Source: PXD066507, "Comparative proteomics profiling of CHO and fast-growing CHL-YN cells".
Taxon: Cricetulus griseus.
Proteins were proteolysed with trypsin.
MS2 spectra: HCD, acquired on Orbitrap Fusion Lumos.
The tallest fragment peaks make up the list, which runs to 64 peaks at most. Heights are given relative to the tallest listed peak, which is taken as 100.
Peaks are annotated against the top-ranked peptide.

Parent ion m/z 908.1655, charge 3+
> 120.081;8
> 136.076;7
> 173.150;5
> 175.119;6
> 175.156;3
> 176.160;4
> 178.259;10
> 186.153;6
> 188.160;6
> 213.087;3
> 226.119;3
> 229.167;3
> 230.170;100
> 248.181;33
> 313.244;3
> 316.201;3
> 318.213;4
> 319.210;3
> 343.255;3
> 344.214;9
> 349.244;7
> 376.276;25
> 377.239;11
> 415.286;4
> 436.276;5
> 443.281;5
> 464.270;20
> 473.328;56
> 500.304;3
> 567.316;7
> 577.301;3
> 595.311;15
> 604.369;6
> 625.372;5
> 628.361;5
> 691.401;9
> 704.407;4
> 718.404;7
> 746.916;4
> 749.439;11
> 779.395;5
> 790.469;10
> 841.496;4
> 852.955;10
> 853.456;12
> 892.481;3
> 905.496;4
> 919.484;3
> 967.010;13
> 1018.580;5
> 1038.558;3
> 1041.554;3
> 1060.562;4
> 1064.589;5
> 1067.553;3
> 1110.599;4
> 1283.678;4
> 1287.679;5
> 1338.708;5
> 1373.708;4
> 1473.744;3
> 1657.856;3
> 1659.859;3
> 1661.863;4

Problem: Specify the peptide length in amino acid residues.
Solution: Peptide length = 19 residues.

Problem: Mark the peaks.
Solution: 230.17 intact tag, 473.33 y2, 376.28 y1, 464.27 b2, 595.31 b3, 967.01 b14²⁺, 853.46 b12²⁺ 13C, 377.24 b1, 790.47 y5, 852.96 b12²⁺, 691.40 y4, 120.08 imm F, 349.24 a1, 718.40 b9²⁺, 604.37 y3, 1018.58 y7, 779.40 b5, 436.28 a2, 625.37 b7²⁺, 1287.68 y10, 1064.59 y16²⁺, 905.50 y6, 415.29 int(K(tmt)G), 746.92 b10²⁺, 841.50 int(PSLK(tmt)GE), 892.48 b6, 577.30 b3-H2O, 213.09 int(PD), 1473.74 y12

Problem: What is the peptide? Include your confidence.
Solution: (tmt)-FSMPSLK(tmt)GEGPDLDVSMPK(tmt)
Posterior probability: 99%